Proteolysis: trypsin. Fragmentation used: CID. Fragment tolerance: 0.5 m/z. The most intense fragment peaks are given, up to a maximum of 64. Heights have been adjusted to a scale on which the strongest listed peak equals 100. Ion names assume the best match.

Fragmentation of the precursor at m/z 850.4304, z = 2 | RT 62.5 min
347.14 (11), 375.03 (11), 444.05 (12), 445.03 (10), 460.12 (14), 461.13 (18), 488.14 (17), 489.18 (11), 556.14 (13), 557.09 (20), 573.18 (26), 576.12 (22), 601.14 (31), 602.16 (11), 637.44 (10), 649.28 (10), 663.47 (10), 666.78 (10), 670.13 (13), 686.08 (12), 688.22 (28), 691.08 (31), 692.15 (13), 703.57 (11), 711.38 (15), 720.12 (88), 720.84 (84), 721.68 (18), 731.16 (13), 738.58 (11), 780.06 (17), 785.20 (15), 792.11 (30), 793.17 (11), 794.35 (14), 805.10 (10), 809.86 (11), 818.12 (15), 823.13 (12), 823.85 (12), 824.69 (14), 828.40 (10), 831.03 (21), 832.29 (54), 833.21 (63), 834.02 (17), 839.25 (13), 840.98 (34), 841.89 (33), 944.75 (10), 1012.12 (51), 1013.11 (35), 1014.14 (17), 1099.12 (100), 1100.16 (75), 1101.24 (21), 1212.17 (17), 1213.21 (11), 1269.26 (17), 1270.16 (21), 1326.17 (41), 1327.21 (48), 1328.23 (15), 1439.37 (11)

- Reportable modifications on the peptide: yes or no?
  No.

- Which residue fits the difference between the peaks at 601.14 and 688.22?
  For a gap of 87.08, the match is serine (S), with residue mass 87.03.

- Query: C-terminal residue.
  Lysine [K].

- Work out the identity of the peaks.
  y3 +SLK 347.14, y4 +N 461.13, y5 +D 576.12, y6 +D 691.08, y7 +T 792.11, y9 +YG 1012.12, y10 +S 1099.12, y12 +GL 1269.26, y14 +IG 1439.37, y14^2 720.12, b5 488.14, b6 +L 601.14, b7 +S 688.22, y4-NH3 444.05, b7-H2O 670.13, b8-H2O 833.21, a5 460.12, a6 573.18, p-H2O^2 840.98, b6 13C 602.16, y6 13C 692.15, y7 13C 793.17, b8-H2O 13C 834.02, y9 13C 1013.11, y10 13C 1100.16

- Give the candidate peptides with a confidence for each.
  LFIGGLSYGTDDNSLK (prob. 0.99)

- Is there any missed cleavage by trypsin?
  No missed sites.

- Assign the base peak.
  The signal at m/z 1099.12 is annotated y10: the last 10 residues (SYGTDDNSLK), charge 1+.